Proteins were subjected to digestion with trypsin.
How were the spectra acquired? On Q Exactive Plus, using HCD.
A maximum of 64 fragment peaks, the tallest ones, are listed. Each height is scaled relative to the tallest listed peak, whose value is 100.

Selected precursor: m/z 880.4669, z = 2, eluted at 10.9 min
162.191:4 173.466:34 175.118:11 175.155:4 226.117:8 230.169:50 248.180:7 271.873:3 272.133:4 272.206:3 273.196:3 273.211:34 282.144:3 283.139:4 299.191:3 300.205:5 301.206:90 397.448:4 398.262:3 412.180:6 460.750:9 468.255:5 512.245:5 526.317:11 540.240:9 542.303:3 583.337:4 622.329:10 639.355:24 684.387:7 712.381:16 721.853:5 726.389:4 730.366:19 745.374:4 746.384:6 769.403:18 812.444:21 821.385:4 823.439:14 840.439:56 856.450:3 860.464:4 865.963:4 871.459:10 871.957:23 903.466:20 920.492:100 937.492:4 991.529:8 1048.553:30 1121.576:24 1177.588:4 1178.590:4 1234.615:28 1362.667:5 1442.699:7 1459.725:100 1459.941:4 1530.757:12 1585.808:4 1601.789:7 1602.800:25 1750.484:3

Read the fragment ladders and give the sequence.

Precursor: m/z 880.4669; charge: 2+; neutral mass: 1758.919 Da.

y series, C-terminal residue first, counted from water plus a proton (19.018):
y1 175.118: +156.100 = R
y ion 542.303: +367.185 = a stretch that the mass alone does not identify
y ion 639.355: +97.052 = P
y ion 726.389: +87.034 = S
y ion 823.439: +97.050 = P
y ion 920.492: +97.053 = P
y ion 991.529: +71.037 = A
y ion 1048.553: +57.024 = G
y ion 1177.588: +129.035 = E
y ion 1234.615: +57.027 = G
y ion 1362.667: +128.052 = Q
y ion 1459.725: +97.058 = P
Last y -> MH+ (whole peptide): 300.20 = A with the terminal +229.16

Series: b; read from: N-terminus; start: a proton (1.007):
b1 301.206: +300.199 = A with the terminal +229.16
b2 398.262: +97.056 = P
b3 526.317: +128.055 = Q
b4 583.337: +57.020 = G
b5 712.381: +129.044 = E
b6 769.403: +57.022 = G
b7 840.439: +71.036 = A
b8 937.492: +97.053 = P
b10 1121.576: +184.084 = a gap that could be P + S
b ion 1585.808: +464.232 = a stretch that the mass alone does not identify
Taking water and the last b ion from MH+ leaves 156.11 = R

Together the steps give [+229.1629]-APQGEGAPPSP<gap 367.185>R, with each open stretch written as its mass.

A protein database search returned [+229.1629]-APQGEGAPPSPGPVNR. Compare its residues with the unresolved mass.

367.185: GPVN, 367.186 by calculation
Peptide mass: 1758.922 Da (calculated).

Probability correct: 99%
Explained peaks: 175.118 (y1), 226.117 (PQ internal), 230.169 (tag ion), 272.133 (y2-NH3), 273.211 (a1), 282.144 (PPS internal), 283.139 (PQG internal), 301.206 (b1), 398.262 (b2), 412.180 (PQGE internal), 460.750 (y9 2+), 468.255 (y4-NH3), 526.317 (b3), 540.240 (PQGEGA internal), 542.303 (y5), 583.337 (b4), 622.329 (y6-NH3), 639.355 (y6), 684.387 (a5), 712.381 (b5), 721.853 (y15-NH3 2+), 726.389 (y7), 730.366 (y15 2+), 769.403 (b6), 812.444 (a7), 823.439 (y8), 840.439 (b7), 871.459 (precursor-H2O 2+), 871.957 (precursor-NH3 2+), 903.466 (y9-NH3), 920.492 (y9), 937.492 (b8), 991.529 (y10), 1048.553 (y11), 1121.576 (b10), 1177.588 (y12), 1178.590 (y12 isotope), 1234.615 (y13), 1362.667 (y14), 1442.699 (y15-NH3), 1459.725 (y15), 1585.808 (b15)